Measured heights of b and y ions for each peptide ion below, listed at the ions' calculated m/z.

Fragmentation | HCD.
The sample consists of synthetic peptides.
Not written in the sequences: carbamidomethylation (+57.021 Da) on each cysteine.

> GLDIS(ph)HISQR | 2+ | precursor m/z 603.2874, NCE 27
{390.210, 1.00} <y3>
{286.140, 0.73} <b3>
{518.235, 0.70} <y8++>
{807.351, 0.56} <y6>
{640.353, 0.47} <y5>
{503.294, 0.44} <y4>
{175.119, 0.30} <y1>
{460.721, 0.27} <y7++>
{816.365, 0.24} <b7>
{171.113, 0.20} <b2>
{1035.462, 0.17} <y8>
{303.178, 0.16} <y2>
{404.179, 0.14} <y6++>
{574.777, 0.10} <y9++>
{920.435, 0.08} <y7>
{320.680, 0.07} <y5++>
{399.224, 0.07} <b4>
{703.281, 0.07} <b6>
{1031.456, 0.05} <b9>

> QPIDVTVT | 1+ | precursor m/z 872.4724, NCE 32
{339.203, 1.00} <b3>
{553.298, 0.50} <b5>
{454.230, 0.44} <b4>
{654.346, 0.44} <b6>
{226.119, 0.22} <b2>
{753.414, 0.22} <b7>
{219.134, 0.11} <y2>

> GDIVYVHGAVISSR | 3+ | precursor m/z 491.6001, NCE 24
{594.330, 1.00} <y11++>
{544.796, 0.70} <y10++>
{650.872, 0.24} <y12++>
{413.730, 0.19} <y8++>
{286.140, 0.15} <b3>
{463.264, 0.14} <y9++>
{689.394, 0.09} <y7>
{506.267, 0.07} <b10++>
{173.056, 0.06} <b2>
{462.267, 0.06} <y4>
{349.183, 0.05} <y3>
{385.208, 0.04} <b4>
{826.453, 0.04} <y8>
{561.336, 0.03} <y5>
{175.119, 0.02} <y1>
{548.271, 0.02} <b5>
{912.457, 0.02} <b9>
{231.637, 0.01} <y4++>
{632.373, 0.01} <y6>

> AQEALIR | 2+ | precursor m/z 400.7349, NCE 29
{601.367, 1.00} <y5>
{472.324, 0.33} <y4>
{200.103, 0.26} <b2>
{175.119, 0.14} <y1>
{401.287, 0.12} <y3>
{288.203, 0.10} <y2>
{329.146, 0.03} <b3>
{729.425, 0.02} <y6>

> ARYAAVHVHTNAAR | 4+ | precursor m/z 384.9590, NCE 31
{533.283, 1.00} <b5>
{385.209, 0.70} <b7++>
{431.236, 0.52} <y4>
{317.193, 0.50} <y3>
{669.343, 0.49} <y6>
{462.246, 0.45} <b4>
{175.119, 0.42} <y1>
{632.352, 0.39} <b6>
{453.239, 0.34} <y8++>
{532.284, 0.34} <y5>
{391.209, 0.25} <b3>
{246.156, 0.20} <y2>
{335.175, 0.18} <y6++>
{868.479, 0.18} <b8>
{503.272, 0.17} <b9++>
{768.411, 0.17} <y7>
{769.410, 0.17} <b7>
{228.146, 0.16} <b2>
{302.495, 0.13} <y8+++>
{502.773, 0.13} <y9++>
{538.291, 0.13} <y10++>
{384.709, 0.11} <y7++>
{335.851, 0.10} <b9+++>
{434.743, 0.09} <b8++>
{407.548, 0.05} <b11+++>
{266.646, 0.04} <y5++>
{267.145, 0.04} <b5++>
{231.627, 0.03} <b4++>
{369.533, 0.03} <b10+++>
{437.230, 0.03} <y12+++>
{610.818, 0.02} <b11++>

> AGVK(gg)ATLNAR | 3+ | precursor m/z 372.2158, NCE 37
{246.156, 1.00} <y2>
{175.119, 0.57} <y1>
{360.199, 0.46} <y3>
{473.283, 0.29} <y4>
{645.368, 0.25} <y6>
{574.331, 0.17} <y5>
{129.066, 0.11} <b2>
{228.134, 0.07} <b3>
{470.272, 0.06} <b4>
{235.640, 0.02} <b4++>
{541.309, 0.02} <b5>
{642.357, 0.02} <b6>
{755.441, 0.02} <b7>

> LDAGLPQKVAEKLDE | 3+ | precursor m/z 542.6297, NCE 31
{578.814, 1.00} <y10++>
{699.385, 0.79} <y13++>
{756.899, 0.68} <y14++>
{229.118, 0.53} <b2>
{663.867, 0.20} <y12++>
{625.859, 0.17} <b12++>
{704.346, 0.15} <y6>
{1156.621, 0.14} <y10>
{357.177, 0.13} <b4>
{635.356, 0.10} <y11++>
{803.415, 0.10} <y7>
{148.060, 0.09} <y1>
{504.266, 0.08} <y4>
{931.509, 0.08} <y8>
{263.087, 0.07} <y2>
{633.309, 0.06} <y5>
{300.155, 0.05} <b3>
{376.171, 0.04} <y3>
{470.261, 0.04} <b5>
{466.258, 0.03} <y8++>
{530.288, 0.02} <y9++>
{739.914, 0.01} <b14++>
{1059.568, 0.01} <y9>

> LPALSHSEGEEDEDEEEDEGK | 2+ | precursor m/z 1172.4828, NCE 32
{282.181, 1.00} <b3>
{204.134, 0.94} <y2>
{333.177, 0.76} <y3>
{448.204, 0.72} <y4>
{577.246, 0.58} <y5>
{1115.941, 0.57} <y20++>
{1725.609, 0.53} <y15>
{931.838, 0.40} <y16++>
{211.144, 0.36} <b2>
{835.332, 0.36} <y7>
{1079.401, 0.36} <y9>
{619.356, 0.35} <b6>
{1638.577, 0.32} <y14>
{950.359, 0.31} <y8>
{975.354, 0.31} <y17++>
{1021.495, 0.25} <b10>
{1265.564, 0.25} <b12>
{1031.896, 0.23} <y18++>
{1194.428, 0.22} <y10>
{1862.668, 0.22} <y16>
{395.265, 0.21} <b4>
{1150.537, 0.21} <b11>
{482.297, 0.20} <b5>
{147.113, 0.18} <y1>
{1067.414, 0.18} <y19++>
{1323.471, 0.17} <y11>
{1394.607, 0.17} <b13>
{1767.719, 0.16} <b16>
{706.388, 0.15} <b7>
{755.321, 0.15} <b14++>
{1949.700, 0.15} <y17>
{892.452, 0.11} <b9>
{1006.398, 0.10} <b18++>
{819.842, 0.08} <b15++>
{1896.762, 0.08} <b17>
{1452.513, 0.07} <y12>
{884.363, 0.05} <b16++>
{948.885, 0.04} <b17++>
{697.807, 0.03} <b13++>

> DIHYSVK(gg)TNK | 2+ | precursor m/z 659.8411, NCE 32
{545.786, 1.00} <y8++>
{953.505, 0.86} <y7>
{366.177, 0.82} <b3>
{790.442, 0.64} <y6>
{362.203, 0.19} <y3>
{604.341, 0.19} <y4>
{529.241, 0.15} <b4>
{1090.564, 0.15} <y8>
{261.156, 0.13} <y2>
{703.410, 0.13} <y5>
{602.328, 0.10} <y9++>
{616.273, 0.09} <b5>
{147.113, 0.08} <y1>
{957.479, 0.07} <b7>
{715.341, 0.06} <b6>
{1172.569, 0.03} <b9>
{229.118, 0.02} <b2>
{477.256, 0.02} <y7++>
{1058.526, 0.02} <b8>

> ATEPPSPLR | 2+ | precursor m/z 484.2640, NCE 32
{333.700, 1.00} <y6++>
{666.393, 0.73} <y6>
{569.341, 0.51} <y5>
{288.203, 0.26} <y2>
{285.174, 0.21} <y5++>
{385.256, 0.11} <y3>
{472.288, 0.09} <y4>
{173.092, 0.08} <b2>
{795.436, 0.08} <y7>
{175.119, 0.06} <y1>